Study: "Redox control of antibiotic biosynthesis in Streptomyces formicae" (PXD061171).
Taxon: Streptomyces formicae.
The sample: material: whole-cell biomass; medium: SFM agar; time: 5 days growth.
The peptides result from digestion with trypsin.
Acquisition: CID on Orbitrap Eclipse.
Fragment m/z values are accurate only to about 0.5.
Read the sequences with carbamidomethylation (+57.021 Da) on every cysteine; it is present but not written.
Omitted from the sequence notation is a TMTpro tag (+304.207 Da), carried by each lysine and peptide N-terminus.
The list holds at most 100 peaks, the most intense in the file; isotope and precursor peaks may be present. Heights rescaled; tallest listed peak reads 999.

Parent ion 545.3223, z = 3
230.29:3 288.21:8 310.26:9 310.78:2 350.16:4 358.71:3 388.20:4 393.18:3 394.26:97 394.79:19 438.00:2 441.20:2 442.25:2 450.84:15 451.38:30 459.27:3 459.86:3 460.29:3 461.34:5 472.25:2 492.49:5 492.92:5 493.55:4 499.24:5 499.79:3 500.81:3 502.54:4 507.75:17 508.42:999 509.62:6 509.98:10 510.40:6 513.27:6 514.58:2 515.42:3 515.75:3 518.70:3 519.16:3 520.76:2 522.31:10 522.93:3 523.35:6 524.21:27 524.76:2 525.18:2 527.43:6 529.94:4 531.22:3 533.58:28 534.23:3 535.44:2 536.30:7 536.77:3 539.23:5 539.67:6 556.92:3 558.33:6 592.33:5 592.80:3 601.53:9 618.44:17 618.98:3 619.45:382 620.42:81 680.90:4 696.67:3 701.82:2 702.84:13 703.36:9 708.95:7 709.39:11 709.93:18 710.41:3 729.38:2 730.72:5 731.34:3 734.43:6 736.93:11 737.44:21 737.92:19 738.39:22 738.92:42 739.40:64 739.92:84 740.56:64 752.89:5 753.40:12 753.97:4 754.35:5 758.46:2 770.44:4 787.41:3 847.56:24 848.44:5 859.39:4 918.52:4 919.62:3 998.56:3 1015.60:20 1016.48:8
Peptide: RNPDLDPAK - 98%
Molecular formula: C59[13C]14H122N16[15N]4O21; Calculated mass: 1632.9444 Da; Error: +0.4 ppm; Intensity explained: 66%; Bonds covered: 3 of 8; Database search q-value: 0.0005; Protein: 3-ketoacyl-CoA thiolase (KY5_6198c, A0A291QI74); Location: 46-54; Organism: Streptomyces formicae; Stretches of unproven order: R1-D4, L5-D6, P7-A8
Fragment assignments:
b4^2	394.26
y1	451.38
b6^2	508.42
y3	619.45
y3 iso1	620.42
y5	847.56
y5 iso1	848.44